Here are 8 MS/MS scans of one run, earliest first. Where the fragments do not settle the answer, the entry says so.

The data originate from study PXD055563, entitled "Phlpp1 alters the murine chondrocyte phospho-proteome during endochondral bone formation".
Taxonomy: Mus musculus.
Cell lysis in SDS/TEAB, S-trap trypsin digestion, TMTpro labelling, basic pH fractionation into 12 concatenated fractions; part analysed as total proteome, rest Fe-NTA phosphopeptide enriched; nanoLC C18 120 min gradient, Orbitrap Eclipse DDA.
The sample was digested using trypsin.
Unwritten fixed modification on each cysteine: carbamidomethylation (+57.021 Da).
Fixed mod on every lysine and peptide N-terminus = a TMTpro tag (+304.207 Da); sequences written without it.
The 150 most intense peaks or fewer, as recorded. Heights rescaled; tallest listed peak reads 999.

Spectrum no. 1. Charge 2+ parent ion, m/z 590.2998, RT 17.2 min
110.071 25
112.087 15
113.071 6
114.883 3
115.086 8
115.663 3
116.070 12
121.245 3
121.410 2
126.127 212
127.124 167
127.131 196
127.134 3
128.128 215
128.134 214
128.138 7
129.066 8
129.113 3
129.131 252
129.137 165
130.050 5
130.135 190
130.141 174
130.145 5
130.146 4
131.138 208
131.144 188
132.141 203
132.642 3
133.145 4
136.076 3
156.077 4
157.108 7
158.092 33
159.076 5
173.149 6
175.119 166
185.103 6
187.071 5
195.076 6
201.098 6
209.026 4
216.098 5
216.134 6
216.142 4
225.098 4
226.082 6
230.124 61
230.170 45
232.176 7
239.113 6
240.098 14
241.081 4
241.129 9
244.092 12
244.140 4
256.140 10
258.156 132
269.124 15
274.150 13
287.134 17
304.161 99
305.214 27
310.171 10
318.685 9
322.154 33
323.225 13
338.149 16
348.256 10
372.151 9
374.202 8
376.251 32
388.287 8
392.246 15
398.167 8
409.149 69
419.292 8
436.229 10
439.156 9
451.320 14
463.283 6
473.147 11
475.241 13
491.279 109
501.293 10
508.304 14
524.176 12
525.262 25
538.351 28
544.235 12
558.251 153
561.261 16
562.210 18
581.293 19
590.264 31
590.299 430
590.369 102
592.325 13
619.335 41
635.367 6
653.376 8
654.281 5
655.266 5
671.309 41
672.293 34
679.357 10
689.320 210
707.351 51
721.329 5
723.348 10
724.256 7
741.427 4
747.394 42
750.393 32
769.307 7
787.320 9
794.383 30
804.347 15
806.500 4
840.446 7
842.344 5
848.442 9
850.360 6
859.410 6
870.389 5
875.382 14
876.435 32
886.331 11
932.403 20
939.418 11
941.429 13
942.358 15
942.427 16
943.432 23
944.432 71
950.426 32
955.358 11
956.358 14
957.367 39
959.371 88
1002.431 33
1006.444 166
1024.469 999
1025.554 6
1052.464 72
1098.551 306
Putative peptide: ADQQEER
Certainty: 99%
Could also be: none close
Mods: only the fixed ones; Chemical formula: C41[13C]7H79N13[15N]2O19; Explained intensity: 54%; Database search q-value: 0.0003; From protein: ATP-dependent RNA helicase DDX24 (Ddx24, Q9ESV0); Protein positions: 773-779; Organism: Mus musculus
Marked peaks: imm. R-NH3 112.087, tag reporter 126.127, tag reporter 127.124, tag reporter 127.131, tag reporter 127.134, tag reporter 128.128, tag reporter 128.134, tag reporter 128.138, imm. R 129.113, tag reporter 129.131, tag reporter 129.137, tag reporter 130.135, tag reporter 130.141, tag reporter 130.145, tag reporter 130.146, tag reporter 131.138, tag reporter 131.144, tag reporter 132.141, tag reporter 133.145, y1-H2O 157.108, y1-NH3 158.092, y1 175.119, y2-NH3 287.134, y2 304.161, whole tag 305.214, a1 348.256, internal-DQQ 372.151, b1 376.251, a2 463.283, b2 491.279, y4-NH3 544.235, y4 561.261, p-H2O++ 581.293, p++ 590.299, b3 619.335, y5-H2O 671.309, y5-NH3 672.293, y5 689.320, b4 747.394, y6-NH3 787.320, y6 804.347, a5 848.442, b5-NH3 859.410, b5 876.435

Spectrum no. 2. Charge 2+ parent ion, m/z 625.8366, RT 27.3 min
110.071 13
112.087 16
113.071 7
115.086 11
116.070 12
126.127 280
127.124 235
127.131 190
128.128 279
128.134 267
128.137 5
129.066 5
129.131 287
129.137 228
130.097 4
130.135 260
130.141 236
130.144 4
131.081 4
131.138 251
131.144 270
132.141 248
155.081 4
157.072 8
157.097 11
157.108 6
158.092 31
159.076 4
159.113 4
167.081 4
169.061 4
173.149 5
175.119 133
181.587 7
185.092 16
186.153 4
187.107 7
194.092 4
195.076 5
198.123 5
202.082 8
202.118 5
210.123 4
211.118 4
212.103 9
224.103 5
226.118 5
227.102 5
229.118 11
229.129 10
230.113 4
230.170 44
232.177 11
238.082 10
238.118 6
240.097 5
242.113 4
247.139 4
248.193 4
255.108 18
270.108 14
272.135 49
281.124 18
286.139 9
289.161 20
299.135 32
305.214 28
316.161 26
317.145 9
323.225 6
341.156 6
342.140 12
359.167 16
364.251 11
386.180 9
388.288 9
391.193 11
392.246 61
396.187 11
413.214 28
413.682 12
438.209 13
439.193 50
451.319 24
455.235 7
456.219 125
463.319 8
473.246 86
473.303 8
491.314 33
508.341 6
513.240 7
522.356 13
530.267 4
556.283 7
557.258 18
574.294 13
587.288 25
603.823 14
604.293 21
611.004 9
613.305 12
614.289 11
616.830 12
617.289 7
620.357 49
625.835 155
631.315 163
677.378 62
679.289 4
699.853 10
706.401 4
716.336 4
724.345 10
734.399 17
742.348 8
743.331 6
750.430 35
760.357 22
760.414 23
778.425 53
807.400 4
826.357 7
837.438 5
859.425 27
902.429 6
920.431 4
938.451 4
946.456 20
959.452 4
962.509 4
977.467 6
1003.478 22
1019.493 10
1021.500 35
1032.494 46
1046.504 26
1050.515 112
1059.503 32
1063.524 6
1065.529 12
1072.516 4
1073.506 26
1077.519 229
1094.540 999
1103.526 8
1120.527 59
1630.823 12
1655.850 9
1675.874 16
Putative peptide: SVEGTPSNR
Certainty: 99%
Could also be: none close
Mods: only the fixed ones; Chemical formula: C45[13C]7H88N14[15N]2O19; Explained intensity: 65%; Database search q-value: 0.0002; From protein: Chromatin assembly factor 1 subunit B (Chaf1b, Q9D0N7); Protein positions: 422-430; Organism: Mus musculus
Marked peaks: imm. R-NH3 112.087, tag reporter 126.127, tag reporter 127.124, tag reporter 127.131, tag reporter 128.128, tag reporter 128.134, tag reporter 128.137, tag reporter 129.131, tag reporter 129.137, tag reporter 130.135, tag reporter 130.141, tag reporter 130.144, tag reporter 131.138, tag reporter 131.144, tag reporter 132.141, y1-H2O 157.108, y1-NH3 158.092, y1 175.119, y2-NH3 272.135, internal-PSN-H2O 281.124, internal-VEG 286.139, y2 289.161, internal-PSN 299.135, whole tag 305.214, y6++ 316.161, y3-NH3 359.167, a1 364.251, b1 392.246, y4-H2O 455.235, y4-NH3 456.219, a2 463.319, y4 473.246, b2-H2O 473.303, b2 491.314, y5-H2O 556.283, y5 574.294, y6-H2O 613.305, y6-NH3 614.289, p-H2O++ 616.830, b3 620.357, p++ 625.835, y6 631.315, b4 677.378, y7-H2O 742.348, y7-NH3 743.331, a5 750.430, y7 760.357, b5-H2O 760.414, b5 778.425, y8 859.425, b7 962.509

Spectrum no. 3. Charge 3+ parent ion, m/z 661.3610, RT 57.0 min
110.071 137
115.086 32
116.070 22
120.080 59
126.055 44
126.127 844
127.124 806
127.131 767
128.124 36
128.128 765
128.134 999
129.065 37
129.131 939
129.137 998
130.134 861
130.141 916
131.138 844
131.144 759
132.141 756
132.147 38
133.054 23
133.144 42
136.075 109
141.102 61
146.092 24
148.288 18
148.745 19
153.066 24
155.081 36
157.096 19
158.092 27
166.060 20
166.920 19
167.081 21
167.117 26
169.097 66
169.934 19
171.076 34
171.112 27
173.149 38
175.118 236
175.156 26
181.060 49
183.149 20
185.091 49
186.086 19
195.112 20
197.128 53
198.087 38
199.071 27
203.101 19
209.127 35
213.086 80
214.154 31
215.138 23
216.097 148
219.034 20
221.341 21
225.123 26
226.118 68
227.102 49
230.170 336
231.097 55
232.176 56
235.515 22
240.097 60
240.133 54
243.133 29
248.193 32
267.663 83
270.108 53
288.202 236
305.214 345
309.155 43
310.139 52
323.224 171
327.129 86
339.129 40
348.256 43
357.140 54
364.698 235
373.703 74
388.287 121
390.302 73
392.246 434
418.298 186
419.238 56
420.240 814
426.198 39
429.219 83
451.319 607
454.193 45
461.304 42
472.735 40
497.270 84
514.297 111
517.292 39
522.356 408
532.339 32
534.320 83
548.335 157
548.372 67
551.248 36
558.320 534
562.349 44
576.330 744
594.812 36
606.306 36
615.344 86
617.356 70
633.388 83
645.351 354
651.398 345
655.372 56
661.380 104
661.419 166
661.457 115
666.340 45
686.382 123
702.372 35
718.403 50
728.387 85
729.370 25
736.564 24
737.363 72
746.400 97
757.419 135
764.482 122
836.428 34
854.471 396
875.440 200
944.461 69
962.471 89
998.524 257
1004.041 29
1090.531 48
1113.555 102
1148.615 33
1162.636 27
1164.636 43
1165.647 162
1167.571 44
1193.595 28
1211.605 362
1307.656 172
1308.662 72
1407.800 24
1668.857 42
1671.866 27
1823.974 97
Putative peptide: DPQTESQQLEAK
Certainty: 99%
Could also be: none close
Mods: only the fixed ones; Chemical formula: C72[13C]14H142N18[15N]4O30; Explained intensity: 61%; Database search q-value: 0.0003; From protein: BAG family molecular chaperone regulator 3 (Bag3, Q9JLV1); Protein positions: 546-557; Organism: Mus musculus
Marked peaks: tag reporter 126.127, tag reporter 127.124, tag reporter 127.131, tag reporter 128.124, tag reporter 128.128, tag reporter 128.134, tag reporter 129.131, tag reporter 129.137, tag reporter 130.134, tag reporter 130.141, tag reporter 131.138, tag reporter 131.144, tag reporter 132.141, tag reporter 132.147, tag reporter 133.144, whole tag 305.214, a1 392.246, b1 420.240, y1 451.319, b2 517.292, y2 522.356, a3 617.356, y3-H2O 633.388, b3 645.351, y3 651.398, a4 718.403, b4-H2O 728.387, b4-NH3 729.370, b4 746.400, y4 764.482, b5 875.440, b6-H2O 944.461, b6 962.471, b7 1090.531

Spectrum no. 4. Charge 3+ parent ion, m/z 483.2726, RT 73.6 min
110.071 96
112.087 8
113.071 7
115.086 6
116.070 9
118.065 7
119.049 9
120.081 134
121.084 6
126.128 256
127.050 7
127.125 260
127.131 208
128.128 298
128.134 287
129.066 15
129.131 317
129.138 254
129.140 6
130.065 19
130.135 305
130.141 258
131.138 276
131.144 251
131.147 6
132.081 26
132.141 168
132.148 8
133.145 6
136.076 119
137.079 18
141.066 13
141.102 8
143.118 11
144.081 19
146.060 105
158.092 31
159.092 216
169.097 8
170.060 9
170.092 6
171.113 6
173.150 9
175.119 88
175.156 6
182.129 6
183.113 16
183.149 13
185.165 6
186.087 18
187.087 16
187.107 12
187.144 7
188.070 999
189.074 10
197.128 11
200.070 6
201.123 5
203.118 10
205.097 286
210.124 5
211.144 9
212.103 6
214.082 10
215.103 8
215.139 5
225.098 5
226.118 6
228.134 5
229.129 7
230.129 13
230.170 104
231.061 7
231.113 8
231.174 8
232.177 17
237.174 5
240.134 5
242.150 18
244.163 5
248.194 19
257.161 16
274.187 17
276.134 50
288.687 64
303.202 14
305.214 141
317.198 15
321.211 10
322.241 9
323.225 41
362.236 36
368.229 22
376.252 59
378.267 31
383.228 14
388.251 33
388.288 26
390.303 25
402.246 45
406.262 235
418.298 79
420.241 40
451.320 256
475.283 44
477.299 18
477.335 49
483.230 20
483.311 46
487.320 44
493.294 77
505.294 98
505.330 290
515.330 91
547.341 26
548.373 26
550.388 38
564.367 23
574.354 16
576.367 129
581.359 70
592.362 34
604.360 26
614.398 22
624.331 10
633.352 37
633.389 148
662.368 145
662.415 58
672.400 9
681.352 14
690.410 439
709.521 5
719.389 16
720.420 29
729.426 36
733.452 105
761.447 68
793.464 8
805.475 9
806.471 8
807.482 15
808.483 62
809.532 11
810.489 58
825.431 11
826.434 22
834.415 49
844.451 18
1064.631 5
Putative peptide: AEVDDVIQVR
Certainty: 90%
Could also be: none close
Mods: only the fixed ones; Chemical formula: C56[13C]7H107N15[15N]2O21; Explained intensity: 42%; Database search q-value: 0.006; From protein: Coagulation factor V (F5, O88783); Protein positions: 1610-1619; Organism: Mus musculus
Marked peaks: imm. R-NH3 112.087, tag reporter 126.128, tag reporter 127.125, tag reporter 127.131, tag reporter 128.128, tag reporter 128.134, tag reporter 129.131, tag reporter 129.138, tag reporter 129.140, tag reporter 130.135, tag reporter 130.141, tag reporter 131.138, tag reporter 131.144, tag reporter 131.147, tag reporter 132.141, tag reporter 132.148, tag reporter 133.145, y1-NH3 158.092, y1 175.119, y2-NH3 257.161, y2 274.187, whole tag 305.214, b1 376.252, y3 402.246, a2 477.299, b2 505.294, y4 515.330, a3 576.367, b3 604.360, y5 614.398, b4 719.389, y6 729.426, y7-H2O 826.434, b5 834.415, y7 844.451

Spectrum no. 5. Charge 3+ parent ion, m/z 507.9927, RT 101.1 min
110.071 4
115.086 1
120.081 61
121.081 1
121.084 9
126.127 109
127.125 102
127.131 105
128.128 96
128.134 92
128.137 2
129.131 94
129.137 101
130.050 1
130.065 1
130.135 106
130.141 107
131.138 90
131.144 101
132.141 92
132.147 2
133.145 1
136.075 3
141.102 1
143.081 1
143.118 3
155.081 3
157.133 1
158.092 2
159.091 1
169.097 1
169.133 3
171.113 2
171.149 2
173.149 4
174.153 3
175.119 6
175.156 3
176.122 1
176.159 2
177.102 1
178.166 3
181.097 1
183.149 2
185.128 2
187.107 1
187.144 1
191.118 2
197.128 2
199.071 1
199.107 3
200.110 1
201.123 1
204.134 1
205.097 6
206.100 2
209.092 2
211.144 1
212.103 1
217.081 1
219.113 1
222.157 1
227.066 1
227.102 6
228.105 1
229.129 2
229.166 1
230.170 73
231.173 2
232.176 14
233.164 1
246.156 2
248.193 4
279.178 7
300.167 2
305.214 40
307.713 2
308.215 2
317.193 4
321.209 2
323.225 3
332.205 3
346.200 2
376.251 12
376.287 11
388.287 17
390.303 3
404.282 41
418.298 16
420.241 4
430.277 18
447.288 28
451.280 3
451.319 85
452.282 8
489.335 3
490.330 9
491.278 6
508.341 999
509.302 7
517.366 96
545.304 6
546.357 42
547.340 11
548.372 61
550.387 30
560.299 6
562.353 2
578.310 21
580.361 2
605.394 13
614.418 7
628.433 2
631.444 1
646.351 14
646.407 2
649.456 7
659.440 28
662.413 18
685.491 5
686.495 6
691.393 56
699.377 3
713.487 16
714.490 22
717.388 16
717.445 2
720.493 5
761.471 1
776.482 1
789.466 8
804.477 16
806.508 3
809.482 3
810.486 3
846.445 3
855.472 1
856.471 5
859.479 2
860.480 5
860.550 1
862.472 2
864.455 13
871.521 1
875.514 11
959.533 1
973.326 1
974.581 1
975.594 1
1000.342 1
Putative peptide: VLPVFGGPK
Certainty: 99%
Could also be: none close
Mods: only the fixed ones; Chemical formula: C61[13C]14H122N12[15N]4O16; Explained intensity: 49%; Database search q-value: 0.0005; From protein: SR-related and CTD-associated factor 8 (Scaf8, Q6DID3); Protein positions: 1103-1111; Organism: Mus musculus
Marked peaks: imm. F 120.081, imm. F M+1 121.084, tag reporter 126.127, tag reporter 127.125, tag reporter 127.131, tag reporter 128.128, tag reporter 128.134, tag reporter 128.137, tag reporter 129.131, tag reporter 129.137, tag reporter 130.135, tag reporter 130.141, tag reporter 131.138, tag reporter 131.144, tag reporter 132.141, tag reporter 132.147, tag reporter 133.145, internal-GGP 212.103, whole tag 305.214, a1 376.287, b1 404.282, y1 451.319, b2 517.366, y2 548.372, y3 605.394, b3 614.418, y4 662.413, a4 685.491, b4 713.487, y5 809.482, b5 860.550

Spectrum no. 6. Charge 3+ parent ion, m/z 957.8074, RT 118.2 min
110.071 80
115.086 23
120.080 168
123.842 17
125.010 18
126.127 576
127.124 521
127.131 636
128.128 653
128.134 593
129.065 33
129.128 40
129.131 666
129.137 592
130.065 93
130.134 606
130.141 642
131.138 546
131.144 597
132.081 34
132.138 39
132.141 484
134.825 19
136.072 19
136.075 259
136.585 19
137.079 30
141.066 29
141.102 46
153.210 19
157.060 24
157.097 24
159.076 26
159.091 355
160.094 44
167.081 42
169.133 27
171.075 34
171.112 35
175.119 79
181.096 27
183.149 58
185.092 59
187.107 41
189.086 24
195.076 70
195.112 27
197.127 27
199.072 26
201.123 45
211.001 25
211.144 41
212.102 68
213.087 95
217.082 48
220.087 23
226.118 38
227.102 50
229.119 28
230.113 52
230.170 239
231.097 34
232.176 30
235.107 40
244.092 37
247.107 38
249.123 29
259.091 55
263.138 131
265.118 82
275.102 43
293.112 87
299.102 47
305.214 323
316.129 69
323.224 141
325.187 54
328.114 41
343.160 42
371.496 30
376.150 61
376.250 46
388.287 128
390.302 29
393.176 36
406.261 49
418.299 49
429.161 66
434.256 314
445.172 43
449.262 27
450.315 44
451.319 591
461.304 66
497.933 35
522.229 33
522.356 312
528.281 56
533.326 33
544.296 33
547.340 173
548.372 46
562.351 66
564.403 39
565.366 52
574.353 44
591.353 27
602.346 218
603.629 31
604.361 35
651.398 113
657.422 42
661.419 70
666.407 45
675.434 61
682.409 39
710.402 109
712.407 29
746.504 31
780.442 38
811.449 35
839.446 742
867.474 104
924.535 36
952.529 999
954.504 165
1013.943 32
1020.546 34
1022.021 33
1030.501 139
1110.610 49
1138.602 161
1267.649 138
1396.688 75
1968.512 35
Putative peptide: ELYELWEEYETQSSEEAK
Certainty: 99%
Could also be: none close
Mods: only the fixed ones; Chemical formula: C116[13C]14H193N23[15N]4O45; Explained intensity: 76%; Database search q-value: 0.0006; From protein: 5'-deoxynucleotidase HDDC2 (Hddc2, Q3SXD3); Protein positions: 115-132; Organism: Mus musculus
Marked peaks: tag reporter 126.127, tag reporter 127.124, tag reporter 127.131, tag reporter 128.128, tag reporter 128.134, tag reporter 129.128, tag reporter 129.131, tag reporter 129.137, tag reporter 130.134, tag reporter 130.141, tag reporter 131.138, tag reporter 131.144, tag reporter 132.138, tag reporter 132.141, imm. Y 136.075, imm. Y M+1 137.079, imm. W 159.091, imm. W M+1 160.094, internal-SE-CO 189.086, internal-SE-H2O 199.072, internal-TQ-H2O 212.102, internal-ET-H2O 213.087, internal-SE 217.082, internal-TQ 230.113, internal-ET 231.097, internal-EE 259.091, internal-YE-CO 265.118, internal-YE-H2O 275.102, internal-YE 293.112, whole tag 305.214, internal-WE 316.129, a1 406.261, b1 434.256, internal-WEE 445.172, y1 451.319, y2 522.356, b2 547.340, y3 651.398, a3 682.409, b3 710.402, y4 780.442, a4 811.449, b4 839.446, y5 867.474, a5 924.535, b5 952.529, y6 954.504, a6 1110.610, b6 1138.602, b7 1267.649, b8 1396.688

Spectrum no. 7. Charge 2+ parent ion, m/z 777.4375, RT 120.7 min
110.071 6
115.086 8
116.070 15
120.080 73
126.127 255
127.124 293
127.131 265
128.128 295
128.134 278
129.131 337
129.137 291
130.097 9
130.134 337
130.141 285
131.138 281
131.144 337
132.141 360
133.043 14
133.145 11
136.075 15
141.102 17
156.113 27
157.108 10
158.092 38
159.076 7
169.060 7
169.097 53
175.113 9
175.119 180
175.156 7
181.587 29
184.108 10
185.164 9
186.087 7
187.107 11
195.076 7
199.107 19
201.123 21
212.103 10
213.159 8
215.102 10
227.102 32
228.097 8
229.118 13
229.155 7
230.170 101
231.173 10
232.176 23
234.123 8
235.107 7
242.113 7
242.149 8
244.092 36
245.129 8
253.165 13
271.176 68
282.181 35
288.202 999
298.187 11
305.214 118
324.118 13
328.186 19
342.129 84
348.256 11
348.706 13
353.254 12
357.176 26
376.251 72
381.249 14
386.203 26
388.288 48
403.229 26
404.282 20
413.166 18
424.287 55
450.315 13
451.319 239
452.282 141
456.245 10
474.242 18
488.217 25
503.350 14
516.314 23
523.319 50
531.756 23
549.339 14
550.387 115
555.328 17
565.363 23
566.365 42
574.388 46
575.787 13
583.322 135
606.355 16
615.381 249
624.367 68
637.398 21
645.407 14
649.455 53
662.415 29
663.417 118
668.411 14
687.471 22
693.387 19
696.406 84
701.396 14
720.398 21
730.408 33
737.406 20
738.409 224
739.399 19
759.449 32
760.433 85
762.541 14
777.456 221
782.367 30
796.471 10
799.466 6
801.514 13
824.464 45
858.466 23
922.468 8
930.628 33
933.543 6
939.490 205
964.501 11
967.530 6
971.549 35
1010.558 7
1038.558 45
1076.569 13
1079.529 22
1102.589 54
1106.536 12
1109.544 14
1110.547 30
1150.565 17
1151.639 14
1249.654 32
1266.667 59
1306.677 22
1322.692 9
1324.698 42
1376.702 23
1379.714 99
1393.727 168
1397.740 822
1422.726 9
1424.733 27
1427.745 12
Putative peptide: FMLQDVLDLR
Certainty: 60%
Could also be: FMLQDVIDLR [40%]
I/L variants: identical fragment masses.
Marked peaks, assuming the first: imm. F 120.080, tag reporter 126.127, tag reporter 127.124, tag reporter 127.131, tag reporter 128.128, tag reporter 128.134, tag reporter 129.131, tag reporter 129.137, tag reporter 130.134, tag reporter 130.141, tag reporter 131.138, tag reporter 131.144, tag reporter 132.141, tag reporter 133.145, y1-H2O 157.108, y1-NH3 158.092, y1 175.119, internal-VL-CO 185.164, internal-DV-CO 187.107, internal-LD-CO 201.123, internal-VL 213.159, internal-DV 215.102, internal-LD 229.118, internal-LQ 242.149, internal-QD 244.092, internal-ML 245.129, y2-NH3 271.176, y2 288.202, whole tag 305.214, internal-DVL 328.186, internal-LQD 357.176, y3-NH3 386.203, y3 403.229, a1 424.287, b1 452.282, internal-LQDV 456.245, internal-MLQD 488.217, y4 516.314, a2 555.328, b2 583.322, y5 615.381, a3 668.411, b3 696.406, y6 730.408, a4 796.471, b4 824.464, y7 858.466, b5-NH3 922.468, b5 939.490, y8 971.549, a6 1010.558, b6 1038.558, y9 1102.589, b7 1151.639, b8 1266.667
Further peaks fit a co-eluting peptide: AFTNPEDACSFITSANFPALVVK [z=4] - y1 451.319, b2 523.319, y2 550.387, b3 624.367, y3 649.455, b4 738.409, y4 762.541, y6 930.628, b6 964.501, b7 1079.529, b8 1150.565

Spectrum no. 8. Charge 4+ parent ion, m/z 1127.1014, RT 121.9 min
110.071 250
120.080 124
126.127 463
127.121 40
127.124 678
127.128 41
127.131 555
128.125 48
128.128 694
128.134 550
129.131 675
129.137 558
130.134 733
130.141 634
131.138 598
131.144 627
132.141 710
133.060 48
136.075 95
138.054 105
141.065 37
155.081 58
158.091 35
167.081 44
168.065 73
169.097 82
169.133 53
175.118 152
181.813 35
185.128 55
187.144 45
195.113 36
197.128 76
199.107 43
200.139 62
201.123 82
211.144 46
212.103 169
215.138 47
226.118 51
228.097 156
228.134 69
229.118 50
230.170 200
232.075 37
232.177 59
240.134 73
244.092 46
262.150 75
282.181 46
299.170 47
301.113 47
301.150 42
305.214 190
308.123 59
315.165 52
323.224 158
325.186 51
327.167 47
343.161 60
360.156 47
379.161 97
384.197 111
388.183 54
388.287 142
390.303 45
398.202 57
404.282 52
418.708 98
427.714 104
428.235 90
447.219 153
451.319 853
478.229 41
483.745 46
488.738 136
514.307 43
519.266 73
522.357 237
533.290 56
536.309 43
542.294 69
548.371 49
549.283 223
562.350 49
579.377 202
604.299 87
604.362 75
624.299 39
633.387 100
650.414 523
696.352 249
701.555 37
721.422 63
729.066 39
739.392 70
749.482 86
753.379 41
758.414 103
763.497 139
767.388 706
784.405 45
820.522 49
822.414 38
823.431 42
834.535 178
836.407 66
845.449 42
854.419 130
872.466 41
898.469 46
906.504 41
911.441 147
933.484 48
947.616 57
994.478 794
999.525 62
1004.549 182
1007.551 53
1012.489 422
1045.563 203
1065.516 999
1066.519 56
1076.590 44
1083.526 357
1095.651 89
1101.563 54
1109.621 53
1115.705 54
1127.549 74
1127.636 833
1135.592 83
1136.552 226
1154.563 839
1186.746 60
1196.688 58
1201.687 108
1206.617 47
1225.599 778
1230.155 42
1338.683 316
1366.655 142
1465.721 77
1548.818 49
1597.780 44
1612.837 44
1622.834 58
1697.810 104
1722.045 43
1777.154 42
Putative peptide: EDFASGTAAALAGGVTMVCAMPNTRPPIIDAPALALAQK
Certainty: 99%
Could also be: none close
Mods: only the fixed ones; Chemical formula: C185[13C]14H328N48[15N]4O59S3; Explained intensity: 70%; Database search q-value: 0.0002; From protein: Multifunctional protein CAD (Cad, B2RQC6); Protein positions: 1483-1521; Organism: Mus musculus
Marked peaks: imm. F 120.080, tag reporter 126.127, tag reporter 127.121, tag reporter 127.124, tag reporter 127.128, tag reporter 127.131, tag reporter 128.125, tag reporter 128.128, tag reporter 128.134, tag reporter 129.131, tag reporter 129.137, tag reporter 130.134, tag reporter 130.141, tag reporter 131.138, tag reporter 131.144, tag reporter 132.141, internal-AP 169.097, internal-AL 185.128, internal-PP 195.113, internal-VT 201.123, internal-PI 211.144, internal-PN 212.103, internal-ID 229.118, internal-CA 232.075, internal-APA 240.134, internal-PAL 282.181, internal-LAGG 299.170, internal-GTAA 301.150, whole tag 305.214, internal-TAAA 315.165, y1 451.319, internal-PPIID 536.309, b2 549.283, y2-NH3 562.350, y2 579.377, y3-NH3 633.387, y3 650.414, b3 696.352, a4 739.392, y4 763.497, b4 767.388, y5 834.535, b5-H2O 836.407, b5 854.419, b6 911.441, y6 947.616, b7-H2O 994.478, b7 1012.489, b8-H2O 1065.516, b8-H2O M+1 1066.519, b8 1083.526, y18++ 1095.651, y8 1115.705, b9-H2O 1136.552, b9 1154.563, y9 1186.746, y20++ 1196.688, b10 1225.599, b11 1338.683, b15 1622.834, y14 1722.045